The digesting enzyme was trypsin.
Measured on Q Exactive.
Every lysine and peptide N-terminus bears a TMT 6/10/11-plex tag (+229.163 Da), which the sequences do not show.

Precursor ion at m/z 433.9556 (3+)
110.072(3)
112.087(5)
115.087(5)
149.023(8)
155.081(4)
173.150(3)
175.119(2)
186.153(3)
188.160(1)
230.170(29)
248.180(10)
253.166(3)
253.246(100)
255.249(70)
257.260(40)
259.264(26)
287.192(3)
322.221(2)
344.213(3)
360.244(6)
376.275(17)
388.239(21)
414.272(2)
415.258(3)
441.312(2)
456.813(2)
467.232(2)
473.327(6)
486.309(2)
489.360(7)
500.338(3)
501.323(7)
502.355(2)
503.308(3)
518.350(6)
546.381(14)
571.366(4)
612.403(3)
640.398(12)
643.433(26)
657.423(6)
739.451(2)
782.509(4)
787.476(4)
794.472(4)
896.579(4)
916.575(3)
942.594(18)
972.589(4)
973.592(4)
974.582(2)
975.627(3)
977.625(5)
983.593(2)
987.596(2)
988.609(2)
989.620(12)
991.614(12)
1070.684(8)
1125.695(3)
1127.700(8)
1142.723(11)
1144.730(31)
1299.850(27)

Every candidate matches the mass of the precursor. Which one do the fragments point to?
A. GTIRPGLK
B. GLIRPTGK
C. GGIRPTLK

Best fit: A
The matched b and y ions number 10 for A, 2 for B and 4 for C.

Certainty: 99%
Annotation:
m/z 230.17: tag ion
m/z 1299.85: parent
m/z 643.43: y4
m/z 388.24: b2
m/z 376.28: y1
m/z 546.38: y3
m/z 640.40: b4-NH3
m/z 489.36: y2
m/z 501.32: b3
m/z 657.42: b4
m/z 360.24: a2
m/z 473.33: a3
m/z 112.09: immonium R-NH3
m/z 782.51: y5-NH3
m/z 794.47: b6-NH3
m/z 287.19: b1
m/z 322.22: y4++
m/z 456.81: y6++